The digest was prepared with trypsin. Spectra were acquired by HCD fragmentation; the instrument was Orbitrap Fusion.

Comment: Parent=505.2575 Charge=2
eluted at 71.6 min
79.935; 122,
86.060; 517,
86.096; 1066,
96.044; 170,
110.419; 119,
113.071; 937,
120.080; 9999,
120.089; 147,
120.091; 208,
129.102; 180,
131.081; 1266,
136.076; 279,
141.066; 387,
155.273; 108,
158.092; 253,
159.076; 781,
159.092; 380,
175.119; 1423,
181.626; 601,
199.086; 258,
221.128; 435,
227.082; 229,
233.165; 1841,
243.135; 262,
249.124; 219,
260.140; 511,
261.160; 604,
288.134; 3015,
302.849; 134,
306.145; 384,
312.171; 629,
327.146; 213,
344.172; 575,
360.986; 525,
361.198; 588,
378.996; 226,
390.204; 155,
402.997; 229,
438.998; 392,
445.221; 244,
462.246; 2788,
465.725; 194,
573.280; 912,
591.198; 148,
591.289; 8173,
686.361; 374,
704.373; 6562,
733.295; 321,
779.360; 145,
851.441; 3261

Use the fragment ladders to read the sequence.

A neutral mass of 1008.500 Da follows from the precursor at m/z 505.2575 with charge 2+.

y ions: C-terminus first, starting mass water plus a proton (19.018):
y1 175.119: +156.101 = R
y2 361.198: +186.079 = W
y3 462.246: +101.048 = T
y4 591.289: +129.043 = E
y5 704.373: +113.084 = L/I
y6 851.441: +147.068 = F
From the last y ion to the whole peptide (MH+): 158.07 = perhaps A + S, or G + T (order unknown)

b ladder as read from the N-terminus, with a proton (1.007) as the base:
b2 159.076: +158.069 = perhaps A + S, or G + T (order unknown)
b3 306.145: +147.069 = F

What the steps support is (158.069 Da)FLETWR; they leave the rest open. Leu and Ile weigh the same, so both are written L.

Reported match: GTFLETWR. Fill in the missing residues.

158.069: GT, 158.069 by calculation
The peptide's calculated mass is 1008.503 Da.

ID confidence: 0.99
Interpreted peaks:
- y1 +R, 175.119
- y2 +W, 361.198
- y3 +T, 462.246
- y4 +E, 591.289
- y5 +L, 704.373
- y6 +F, 851.441
- b2 +GT, 159.076
- b3 +F, 306.145
- y1-NH3, 158.092
- y2-NH3, 344.172
- y3-NH3, 445.221
- y4-H2O, 573.280
- y5-H2O, 686.361
- b2-H2O, 141.066
- b3-H2O, 288.134
- a2, 131.081
- int. TF-CO, 221.128
- int. FL-CO, 233.165
- int. LE, 243.135
- int. TF, 249.124
- int. FL, 261.160
- int. FLE, 390.204
- Imm-L/I, 86.096
- Imm-F, 120.080
- Imm-W, 159.092